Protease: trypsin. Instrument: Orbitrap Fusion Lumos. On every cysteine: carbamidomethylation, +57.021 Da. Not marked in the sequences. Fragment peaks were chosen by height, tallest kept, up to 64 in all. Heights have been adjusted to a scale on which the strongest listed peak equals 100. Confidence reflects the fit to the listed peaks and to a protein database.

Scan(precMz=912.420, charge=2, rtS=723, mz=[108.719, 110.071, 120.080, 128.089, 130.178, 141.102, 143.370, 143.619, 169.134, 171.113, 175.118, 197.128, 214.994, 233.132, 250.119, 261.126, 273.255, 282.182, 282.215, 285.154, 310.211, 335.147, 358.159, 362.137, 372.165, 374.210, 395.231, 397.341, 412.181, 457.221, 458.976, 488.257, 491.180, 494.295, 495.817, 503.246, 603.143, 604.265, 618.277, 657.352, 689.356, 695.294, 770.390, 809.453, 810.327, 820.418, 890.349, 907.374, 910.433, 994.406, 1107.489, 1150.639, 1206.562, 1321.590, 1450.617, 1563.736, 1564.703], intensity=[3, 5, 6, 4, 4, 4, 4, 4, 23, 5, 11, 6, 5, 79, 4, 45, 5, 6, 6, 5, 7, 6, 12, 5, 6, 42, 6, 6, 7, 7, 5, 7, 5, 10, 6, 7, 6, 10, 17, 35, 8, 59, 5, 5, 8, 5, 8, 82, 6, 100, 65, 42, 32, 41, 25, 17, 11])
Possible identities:
1. M[Oxidation]IIEDVLSPDTCVCR [99%]
Share of listed intensity explained: 68%
Backbone bonds with an ion: 11 of 14
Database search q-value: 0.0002
Order not fixed by the main ion series: M1-I2, T11-V13
Fragment annotation: 175.12 (y1) | 335.15 (y2) | 695.29 (y5) | 810.33 (y6) | 907.37 (y7) | 994.41 (y8) | 1107.49 (y9) | 1206.56 (y10) | 1321.59 (y11) | 1450.62 (y12) | 261.13 (b2) | 374.21 (b3) | 503.25 (b4) | 618.28 (b5) | 890.35 (y7-NH3) | 197.13 (b2-CH4SO) | 310.21 (b3-CH4SO) | 233.13 (a2) | 358.16 (internal IED)